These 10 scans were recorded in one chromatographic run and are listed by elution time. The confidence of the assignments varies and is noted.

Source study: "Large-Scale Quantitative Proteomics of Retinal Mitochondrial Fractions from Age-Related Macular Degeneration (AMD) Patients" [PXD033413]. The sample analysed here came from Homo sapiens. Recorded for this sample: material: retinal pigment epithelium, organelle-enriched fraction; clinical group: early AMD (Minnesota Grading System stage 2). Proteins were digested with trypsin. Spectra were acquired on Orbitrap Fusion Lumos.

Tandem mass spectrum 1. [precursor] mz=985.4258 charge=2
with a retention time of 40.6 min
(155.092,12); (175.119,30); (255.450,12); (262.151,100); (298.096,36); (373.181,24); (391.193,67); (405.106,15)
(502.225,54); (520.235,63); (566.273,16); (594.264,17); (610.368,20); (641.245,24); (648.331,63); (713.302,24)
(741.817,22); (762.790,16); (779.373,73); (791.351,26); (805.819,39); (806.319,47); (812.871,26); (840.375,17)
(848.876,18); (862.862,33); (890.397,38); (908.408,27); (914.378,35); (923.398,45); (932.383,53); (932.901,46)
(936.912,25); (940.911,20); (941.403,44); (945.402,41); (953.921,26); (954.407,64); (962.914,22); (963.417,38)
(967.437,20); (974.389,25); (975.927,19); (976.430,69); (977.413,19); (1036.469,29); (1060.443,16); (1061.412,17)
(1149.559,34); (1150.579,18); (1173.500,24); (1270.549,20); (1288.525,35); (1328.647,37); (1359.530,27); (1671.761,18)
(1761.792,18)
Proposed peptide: none found

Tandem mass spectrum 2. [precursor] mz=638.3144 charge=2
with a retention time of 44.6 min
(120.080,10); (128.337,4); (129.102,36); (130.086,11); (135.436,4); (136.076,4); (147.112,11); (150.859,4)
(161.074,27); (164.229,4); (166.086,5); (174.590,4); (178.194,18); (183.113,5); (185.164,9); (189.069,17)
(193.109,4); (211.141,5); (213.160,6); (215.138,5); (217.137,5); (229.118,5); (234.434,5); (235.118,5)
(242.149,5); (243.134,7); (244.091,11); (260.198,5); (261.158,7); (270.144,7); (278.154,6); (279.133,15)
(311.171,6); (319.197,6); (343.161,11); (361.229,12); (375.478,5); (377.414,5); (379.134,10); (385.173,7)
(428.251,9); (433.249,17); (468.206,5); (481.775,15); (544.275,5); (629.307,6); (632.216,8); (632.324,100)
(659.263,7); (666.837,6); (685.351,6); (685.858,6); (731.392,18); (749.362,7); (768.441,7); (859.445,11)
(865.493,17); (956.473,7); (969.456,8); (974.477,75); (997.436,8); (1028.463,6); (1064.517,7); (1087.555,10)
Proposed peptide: GMLN(deam)GAVPSEATK (0.99)
Share of listed intensity explained: 53%
Order not fixed by the main ion series: G1-M2, G5-A6, P8-E10
Peak annotations:
(120.080,10) <unknown>; (128.337,4) <unknown>; (129.102,36) <y1-H2O>; (130.086,11) <y1-NH3>; (135.436,4) <unknown>; (136.076,4) <unknown>; (147.112,11) <y1>; (150.859,4) <unknown>
(161.074,27) <a2>; (164.229,4) <unknown>; (166.086,5) <unknown>; (174.590,4) <unknown>; (178.194,18) <unknown>; (183.113,5) <unknown>; (185.164,9) <unknown>; (189.069,17) <b2>
(193.109,4) <unknown>; (211.141,5) <unknown>; (213.160,6) <unknown>; (215.138,5) <unknown>; (217.137,5) <unknown>; (229.118,5) <internal LN(deam)>; (234.434,5) <unknown>; (235.118,5) <unknown>
(242.149,5) <unknown>; (243.134,7) <unknown>; (244.091,11) <internal N(deam)GA>; (260.198,5) <unknown>; (261.158,7) <unknown>; (270.144,7) <unknown>; (278.154,6) <unknown>; (279.133,15) <unknown>
(311.171,6) <unknown>; (319.197,6) <y3>; (343.161,11) <internal N(deam)GAV>; (361.229,12) <unknown>; (375.478,5) <unknown>; (377.414,5) <unknown>; (379.134,10) <unknown>; (385.173,7) <internal PSEA>
(428.251,9) <unknown>; (433.249,17) <unknown>; (468.206,5) <unknown>; (481.775,15) <unknown>; (544.275,5) <unknown>; (629.307,6) <parent-H2O²⁺>; (632.216,8) <unknown>; (632.324,100) <y6>
(659.263,7) <unknown>; (666.837,6) <unknown>; (685.351,6) <unknown>; (685.858,6) <unknown>; (731.392,18) <y7>; (749.362,7) <unknown>; (768.441,7) <unknown>; (859.445,11) <y9>
(865.493,17) <unknown>; (956.473,7) <y10-H2O>; (969.456,8) <unknown>; (974.477,75) <y10>; (997.436,8) <unknown>; (1028.463,6) <b11>; (1064.517,7) <unknown>; (1087.555,10) <y11>

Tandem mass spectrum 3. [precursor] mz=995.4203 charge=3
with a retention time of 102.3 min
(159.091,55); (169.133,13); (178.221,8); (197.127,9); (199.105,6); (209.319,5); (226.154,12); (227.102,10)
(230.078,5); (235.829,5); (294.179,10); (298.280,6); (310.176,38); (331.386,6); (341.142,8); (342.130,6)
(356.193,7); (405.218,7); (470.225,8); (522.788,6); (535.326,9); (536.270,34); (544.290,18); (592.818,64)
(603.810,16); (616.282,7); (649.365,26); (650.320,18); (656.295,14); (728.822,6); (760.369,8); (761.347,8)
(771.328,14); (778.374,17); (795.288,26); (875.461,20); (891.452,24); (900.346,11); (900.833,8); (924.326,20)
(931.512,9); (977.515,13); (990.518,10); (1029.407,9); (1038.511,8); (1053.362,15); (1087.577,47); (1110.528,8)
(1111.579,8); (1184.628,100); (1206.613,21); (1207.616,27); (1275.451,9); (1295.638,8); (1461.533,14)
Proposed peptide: KPEDWDEEMDGEWEPPVIQNPEYK and an aluminium ion in place of three protons (+23.958 Da), position not fixed by the fragments (0.90)
Peak annotations:
(159.091,55) <imm(W)>; (169.133,13) <internal PV-CO>; (178.221,8) <unknown>; (197.127,9) <internal PV>; (199.105,6) <unknown>; (209.319,5) <unknown>; (226.154,12) <b2>; (227.102,10) <b4-NH3²⁺>
(230.078,5) <unknown>; (235.829,5) <unknown>; (294.179,10) <internal PPV>; (298.280,6) <unknown>; (310.176,38) <y2>; (331.386,6) <unknown>; (341.142,8) <internal NPE>; (342.130,6) <internal PED>
(356.193,7) <internal IQN>; (405.218,7) <unknown>; (470.225,8) <b4>; (522.788,6) <unknown>; (535.326,9) <internal PPVIQ>; (536.270,34) <y4>; (544.290,18) <y9²⁺>; (592.818,64) <y10²⁺>
(603.810,16) <unknown>; (616.282,7) <unknown>; (649.365,26) <internal PPVIQN>; (650.320,18) <y5>; (656.295,14) <b5>; (728.822,6) <unknown>; (760.369,8) <y6-H2O>; (761.347,8) <y6-NH3>
(771.328,14) <unknown>; (778.374,17) <y6>; (795.288,26) <b6>; (875.461,20) <unknown>; (891.452,24) <y7>; (900.346,11) <unknown>; (900.833,8) <unknown>; (924.326,20) <b7>
(931.512,9) <unknown>; (977.515,13) <unknown>; (990.518,10) <y8>; (1029.407,9) <unknown>; (1038.511,8) <unknown>; (1053.362,15) <b8>; (1087.577,47) <y9>; (1110.528,8) <unknown>
(1111.579,8) <unknown>; (1184.628,100) <y10>; (1206.613,21) <unknown>; (1207.616,27) <unknown>; (1275.451,9) <unknown>; (1295.638,8) <y11-H2O>; (1461.533,14) <unknown>

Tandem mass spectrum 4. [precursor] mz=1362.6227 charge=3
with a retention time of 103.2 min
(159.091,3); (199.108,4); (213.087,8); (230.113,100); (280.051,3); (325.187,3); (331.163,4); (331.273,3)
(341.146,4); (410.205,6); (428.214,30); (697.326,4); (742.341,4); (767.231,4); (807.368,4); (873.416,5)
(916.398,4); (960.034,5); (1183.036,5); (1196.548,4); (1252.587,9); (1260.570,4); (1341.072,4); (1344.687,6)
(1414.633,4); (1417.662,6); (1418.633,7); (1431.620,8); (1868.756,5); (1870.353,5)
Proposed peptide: WQNKDDQGSTVGN(deam)GDQHPLGLDEDLLGPGVAEGEGAPTPN (0.25) / WQN(deam)KDDQGSTVGNGDQHPLGLDEDLLGPGVAEGEGAPTPN (0.20) / WQNKDDQ(deam)GSTVGNGDQHPLGLDEDLLGPGVAEGEGAPTPN (0.05) / WQ(deam)NKDDQGSTVGNGDQHPLGLDEDLLGPGVAEGEGAPTPN (0.05) / something unlisted (0.45)
Peak annotations, assuming the first:
(159.091,3) <imm(W)>; (199.108,4) <internal PT>; (213.087,8) <y2-NH3>; (230.113,100) <y2>; (280.051,3) <unknown>; (325.187,3) <internal LGPG>; (331.163,4) <y3>; (331.273,3) <unknown>
(341.146,4) <unknown>; (410.205,6) <y4-H2O>; (428.214,30) <y4>; (697.326,4) <unknown>; (742.341,4) <y8>; (767.231,4) <unknown>; (807.368,4) <unknown>; (873.416,5) <unknown>
(916.398,4) <unknown>; (960.034,5) <unknown>; (1183.036,5) <unknown>; (1196.548,4) <unknown>; (1252.587,9) <y14>; (1260.570,4) <unknown>; (1341.072,4) <unknown>; (1344.687,6) <unknown>
(1414.633,4) <unknown>; (1417.662,6) <b26²⁺>; (1418.633,7) <unknown>; (1431.620,8) <b13>; (1868.756,5) <unknown>; (1870.353,5) <unknown>

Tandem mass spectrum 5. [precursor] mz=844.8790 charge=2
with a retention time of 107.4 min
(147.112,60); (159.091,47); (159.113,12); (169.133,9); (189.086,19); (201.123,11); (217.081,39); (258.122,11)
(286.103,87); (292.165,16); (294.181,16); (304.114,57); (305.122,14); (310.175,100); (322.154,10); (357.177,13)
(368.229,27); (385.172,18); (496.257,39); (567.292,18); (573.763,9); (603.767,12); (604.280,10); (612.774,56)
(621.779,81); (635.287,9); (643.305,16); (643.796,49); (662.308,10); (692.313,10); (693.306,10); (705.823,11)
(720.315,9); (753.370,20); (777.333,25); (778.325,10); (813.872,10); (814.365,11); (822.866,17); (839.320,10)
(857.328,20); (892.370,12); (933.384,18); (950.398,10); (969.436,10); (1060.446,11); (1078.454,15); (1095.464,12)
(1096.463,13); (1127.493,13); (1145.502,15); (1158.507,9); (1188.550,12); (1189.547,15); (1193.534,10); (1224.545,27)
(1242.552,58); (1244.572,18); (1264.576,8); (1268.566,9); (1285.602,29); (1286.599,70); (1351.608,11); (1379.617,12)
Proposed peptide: SESVPPVTDWAWYK and an aluminium ion in place of three protons (+23.958 Da), position not fixed by the fragments (0.90)
Peak annotations:
(147.112,60) <y1>; (159.091,47) <imm(W)>; (159.113,12) <unknown>; (169.133,9) <unknown>; (189.086,19) <a2>; (201.123,11) <internal VT>; (217.081,39) <b2>; (258.122,11) <internal WA>
(286.103,87) <b3-H2O>; (292.165,16) <y2-H2O>; (294.181,16) <internal VPP>; (304.114,57) <b3>; (305.122,14) <unknown>; (310.175,100) <y2>; (322.154,10) <unknown>; (357.177,13) <unknown>
(368.229,27) <unknown>; (385.172,18) <b4-H2O>; (496.257,39) <y3>; (567.292,18) <y4>; (573.763,9) <unknown>; (603.767,12) <unknown>; (604.280,10) <unknown>; (612.774,56) <unknown>
(621.779,81) <unknown>; (635.287,9) <y10-NH3²⁺>; (643.305,16) <unknown>; (643.796,49) <y10²⁺>; (662.308,10) <unknown>; (692.313,10) <unknown>; (693.306,10) <unknown>; (705.823,11) <unknown>
(720.315,9) <unknown>; (753.370,20) <y5>; (777.333,25) <unknown>; (778.325,10) <unknown>; (813.872,10) <unknown>; (814.365,11) <unknown>; (822.866,17) <unknown>; (839.320,10) <unknown>
(857.328,20) <unknown>; (892.370,12) <y6>; (933.384,18) <unknown>; (950.398,10) <unknown>; (969.436,10) <unknown>; (1060.446,11) <unknown>; (1078.454,15) <unknown>; (1095.464,12) <unknown>
(1096.463,13) <unknown>; (1127.493,13) <unknown>; (1145.502,15) <unknown>; (1158.507,9) <unknown>; (1188.550,12) <unknown>; (1189.547,15) <y9>; (1193.534,10) <unknown>; (1224.545,27) <unknown>
(1242.552,58) <unknown>; (1244.572,18) <unknown>; (1264.576,8) <unknown>; (1268.566,9) <y10-H2O>; (1285.602,29) <unknown>; (1286.599,70) <y10>; (1351.608,11) <unknown>; (1379.617,12) <unknown>

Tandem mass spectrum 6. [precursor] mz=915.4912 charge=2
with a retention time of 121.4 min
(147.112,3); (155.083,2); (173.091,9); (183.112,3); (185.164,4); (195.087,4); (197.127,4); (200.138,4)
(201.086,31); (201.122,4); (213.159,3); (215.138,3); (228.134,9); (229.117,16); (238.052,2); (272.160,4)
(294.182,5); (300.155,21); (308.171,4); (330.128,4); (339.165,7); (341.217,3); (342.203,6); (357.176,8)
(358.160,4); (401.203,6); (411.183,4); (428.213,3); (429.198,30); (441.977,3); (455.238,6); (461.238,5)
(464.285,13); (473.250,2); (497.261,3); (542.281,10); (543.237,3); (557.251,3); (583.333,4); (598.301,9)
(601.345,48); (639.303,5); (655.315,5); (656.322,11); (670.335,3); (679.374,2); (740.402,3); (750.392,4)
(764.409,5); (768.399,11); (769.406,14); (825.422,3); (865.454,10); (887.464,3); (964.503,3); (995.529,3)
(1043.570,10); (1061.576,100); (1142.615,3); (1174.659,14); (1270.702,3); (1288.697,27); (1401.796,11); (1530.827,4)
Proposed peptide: unidentified

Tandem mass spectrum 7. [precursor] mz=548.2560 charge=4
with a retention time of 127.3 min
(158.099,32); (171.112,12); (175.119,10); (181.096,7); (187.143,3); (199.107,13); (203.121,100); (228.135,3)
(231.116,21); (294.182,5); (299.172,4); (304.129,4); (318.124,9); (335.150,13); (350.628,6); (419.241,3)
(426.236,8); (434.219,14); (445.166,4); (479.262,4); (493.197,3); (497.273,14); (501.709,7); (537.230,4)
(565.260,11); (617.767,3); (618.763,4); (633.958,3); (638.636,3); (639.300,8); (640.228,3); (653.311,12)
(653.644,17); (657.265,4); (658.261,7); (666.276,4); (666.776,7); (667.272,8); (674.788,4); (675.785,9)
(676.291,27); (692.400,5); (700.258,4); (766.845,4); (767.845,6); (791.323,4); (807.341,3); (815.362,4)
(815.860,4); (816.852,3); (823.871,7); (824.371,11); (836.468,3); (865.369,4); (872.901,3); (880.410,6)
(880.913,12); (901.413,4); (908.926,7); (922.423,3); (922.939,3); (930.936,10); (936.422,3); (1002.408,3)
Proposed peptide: MVPTINAINYALGNEMVC(cam)R plus an aluminium ion in place of three protons (+23.958 Da), site not determined (0.90)
Peak annotations:
(158.099,32) <unknown>; (171.112,12) <internal LG>; (175.119,10) <y1>; (181.096,7) <internal PT-H2O>; (187.143,3) <unknown>; (199.107,13) <internal PT>; (203.121,100) <a2>; (228.135,3) <internal IN>
(231.116,21) <b2>; (294.182,5) <unknown>; (299.172,4) <internal INA>; (304.129,4) <unknown>; (318.124,9) <y2-NH3>; (335.150,13) <y2>; (350.628,6) <y5-H2O²⁺>; (419.241,3) <unknown>
(426.236,8) <internal PTIN>; (434.219,14) <y3>; (445.166,4) <y7²⁺>; (479.262,4) <unknown>; (493.197,3) <y8-NH3²⁺>; (497.273,14) <internal PTINA>; (501.709,7) <y8²⁺>; (537.230,4) <y9²⁺>
(565.260,11) <y4>; (617.767,3) <unknown>; (618.763,4) <y10²⁺>; (633.958,3) <unknown>; (638.636,3) <unknown>; (639.300,8) <unknown>; (640.228,3) <unknown>; (653.311,12) <unknown>
(653.644,17) <unknown>; (657.265,4) <unknown>; (658.261,7) <unknown>; (666.276,4) <unknown>; (666.776,7) <y11-H2O²⁺>; (667.272,8) <y11-NH3²⁺>; (674.788,4) <unknown>; (675.785,9) <y11²⁺>
(676.291,27) <unknown>; (692.400,5) <unknown>; (700.258,4) <y5-H2O>; (766.845,4) <unknown>; (767.845,6) <y13²⁺>; (791.323,4) <unknown>; (807.341,3) <unknown>; (815.362,4) <unknown>
(815.860,4) <y14-H2O²⁺>; (816.852,3) <unknown>; (823.871,7) <unknown>; (824.371,11) <unknown>; (836.468,3) <unknown>; (865.369,4) <unknown>; (872.901,3) <y15-NH3²⁺>; (880.410,6) <unknown>
(880.913,12) <unknown>; (901.413,4) <unknown>; (908.926,7) <unknown>; (922.423,3) <unknown>; (922.939,3) <y16-H2O²⁺>; (930.936,10) <unknown>; (936.422,3) <unknown>; (1002.408,3) <y8>

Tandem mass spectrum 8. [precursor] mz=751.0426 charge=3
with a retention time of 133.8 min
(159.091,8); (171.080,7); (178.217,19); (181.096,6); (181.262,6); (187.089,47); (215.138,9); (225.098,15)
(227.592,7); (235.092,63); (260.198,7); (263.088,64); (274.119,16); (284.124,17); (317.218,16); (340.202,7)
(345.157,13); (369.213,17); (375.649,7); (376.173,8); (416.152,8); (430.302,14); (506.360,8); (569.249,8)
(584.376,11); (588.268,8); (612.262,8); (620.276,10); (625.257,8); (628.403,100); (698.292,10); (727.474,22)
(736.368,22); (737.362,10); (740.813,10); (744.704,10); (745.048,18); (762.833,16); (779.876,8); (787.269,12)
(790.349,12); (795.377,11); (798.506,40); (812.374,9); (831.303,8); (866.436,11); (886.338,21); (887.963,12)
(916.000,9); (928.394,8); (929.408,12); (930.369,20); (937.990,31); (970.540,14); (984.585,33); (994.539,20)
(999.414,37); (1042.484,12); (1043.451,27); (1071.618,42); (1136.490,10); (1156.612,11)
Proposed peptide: MMITSQDVLHSWAVPTLGLK and an aluminium ion in place of three protons (+23.958 Da), position not fixed by the fragments (0.90)
Peak annotations:
(159.091,8) <imm(W)>; (171.080,7) <unknown>; (178.217,19) <unknown>; (181.096,6) <unknown>; (181.262,6) <unknown>; (187.089,47) <unknown>; (215.138,9) <internal IT>; (225.098,15) <internal HS>
(227.592,7) <unknown>; (235.092,63) <a2>; (260.198,7) <y2>; (263.088,64) <b2>; (274.119,16) <internal SW>; (284.124,17) <unknown>; (317.218,16) <y3>; (340.202,7) <unknown>
(345.157,13) <internal SWA>; (369.213,17) <internal AVPT>; (375.649,7) <unknown>; (376.173,8) <b3>; (416.152,8) <unknown>; (430.302,14) <y4>; (506.360,8) <unknown>; (569.249,8) <unknown>
(584.376,11) <unknown>; (588.268,8) <unknown>; (612.262,8) <unknown>; (620.276,10) <unknown>; (625.257,8) <b11-H2O²⁺>; (628.403,100) <y6>; (698.292,10) <unknown>; (727.474,22) <y7>
(736.368,22) <unknown>; (737.362,10) <unknown>; (740.813,10) <unknown>; (744.704,10) <unknown>; (745.048,18) <parent-H2O³⁺>; (762.833,16) <b13²⁺>; (779.876,8) <unknown>; (787.269,12) <unknown>
(790.349,12) <unknown>; (795.377,11) <unknown>; (798.506,40) <y8>; (812.374,9) <b14²⁺>; (831.303,8) <b7>; (866.436,11) <unknown>; (886.338,21) <unknown>; (887.963,12) <y16²⁺>
(916.000,9) <unknown>; (928.394,8) <unknown>; (929.408,12) <unknown>; (930.369,20) <b8>; (937.990,31) <unknown>; (970.540,14) <unknown>; (984.585,33) <y9>; (994.539,20) <unknown>
(999.414,37) <unknown>; (1042.484,12) <unknown>; (1043.451,27) <b9>; (1071.618,42) <y10>; (1136.490,10) <unknown>; (1156.612,11) <unknown>

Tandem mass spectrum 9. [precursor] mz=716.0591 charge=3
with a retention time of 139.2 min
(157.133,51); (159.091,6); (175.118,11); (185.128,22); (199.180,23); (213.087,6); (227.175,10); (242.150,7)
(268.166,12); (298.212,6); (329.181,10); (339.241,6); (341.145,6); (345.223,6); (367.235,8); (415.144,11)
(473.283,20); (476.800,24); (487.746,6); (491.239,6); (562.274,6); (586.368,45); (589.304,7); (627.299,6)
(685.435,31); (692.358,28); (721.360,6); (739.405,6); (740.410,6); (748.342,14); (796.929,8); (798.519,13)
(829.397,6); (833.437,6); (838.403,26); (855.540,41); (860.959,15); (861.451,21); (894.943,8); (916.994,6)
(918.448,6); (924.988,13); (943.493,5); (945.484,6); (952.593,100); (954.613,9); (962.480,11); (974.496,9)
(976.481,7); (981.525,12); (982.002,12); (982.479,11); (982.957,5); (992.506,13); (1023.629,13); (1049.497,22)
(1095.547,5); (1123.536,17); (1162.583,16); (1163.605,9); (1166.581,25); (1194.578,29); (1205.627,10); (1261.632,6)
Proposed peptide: LALQQDLTSMAPGLVIQAVR + a sodium ion in place of a proton (+21.982 Da) (site open) (0.90)
Peak annotations:
(157.133,51) <a2>; (159.091,6) <unknown>; (175.118,11) <y1>; (185.128,22) <b2>; (199.180,23) <unknown>; (213.087,6) <unknown>; (227.175,10) <unknown>; (242.150,7) <internal LQ>
(268.166,12) <internal PGL>; (298.212,6) <b3>; (329.181,10) <unknown>; (339.241,6) <unknown>; (341.145,6) <unknown>; (345.223,6) <y3>; (367.235,8) <internal PGLV>; (415.144,11) <unknown>
(473.283,20) <y4>; (476.800,24) <y9²⁺>; (487.746,6) <unknown>; (491.239,6) <unknown>; (562.274,6) <unknown>; (586.368,45) <y5>; (589.304,7) <unknown>; (627.299,6) <unknown>
(685.435,31) <y6>; (692.358,28) <unknown>; (721.360,6) <unknown>; (739.405,6) <unknown>; (740.410,6) <unknown>; (748.342,14) <unknown>; (796.929,8) <y15²⁺>; (798.519,13) <y7>
(829.397,6) <unknown>; (833.437,6) <unknown>; (838.403,26) <unknown>; (855.540,41) <y8>; (860.959,15) <y16²⁺>; (861.451,21) <unknown>; (894.943,8) <unknown>; (916.994,6) <unknown>
(918.448,6) <unknown>; (924.988,13) <y17²⁺>; (943.493,5) <unknown>; (945.484,6) <unknown>; (952.593,100) <y9>; (954.613,9) <unknown>; (962.480,11) <unknown>; (974.496,9) <b9-H2O>
(976.481,7) <unknown>; (981.525,12) <y18²⁺>; (982.002,12) <unknown>; (982.479,11) <unknown>; (982.957,5) <unknown>; (992.506,13) <b9>; (1023.629,13) <y10>; (1049.497,22) <unknown>
(1095.547,5) <a10>; (1123.536,17) <b10>; (1162.583,16) <unknown>; (1163.605,9) <unknown>; (1166.581,25) <a11>; (1194.578,29) <b11>; (1205.627,10) <unknown>; (1261.632,6) <unknown>

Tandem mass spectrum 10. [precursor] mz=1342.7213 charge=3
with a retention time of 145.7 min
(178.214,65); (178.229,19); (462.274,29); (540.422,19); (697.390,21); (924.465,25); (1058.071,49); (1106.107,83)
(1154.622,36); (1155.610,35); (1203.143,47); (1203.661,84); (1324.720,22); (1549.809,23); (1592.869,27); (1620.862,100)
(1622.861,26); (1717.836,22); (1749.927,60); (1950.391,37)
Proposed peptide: LLVFHSPGELVVEEAPPPPPAVPSPEELTYLIEALFK at M+1 (0.60) / something unlisted (0.40)
Peak annotations:
(178.214,65) <unknown>; (178.229,19) <unknown>; (462.274,29) <unknown>; (540.422,19) <unknown>; (697.390,21) <b6>; (924.465,25) <unknown>; (1058.071,49) <unknown>; (1106.107,83) <y20²⁺>
(1154.622,36) <y21²⁺>; (1155.610,35) <unknown>; (1203.143,47) <y22²⁺>; (1203.661,84) <unknown>; (1324.720,22) <unknown>; (1549.809,23) <b14>; (1592.869,27) <a15>; (1620.862,100) <b15>
(1622.861,26) <unknown>; (1717.836,22) <unknown>; (1749.927,60) <y15>; (1950.391,37) <unknown>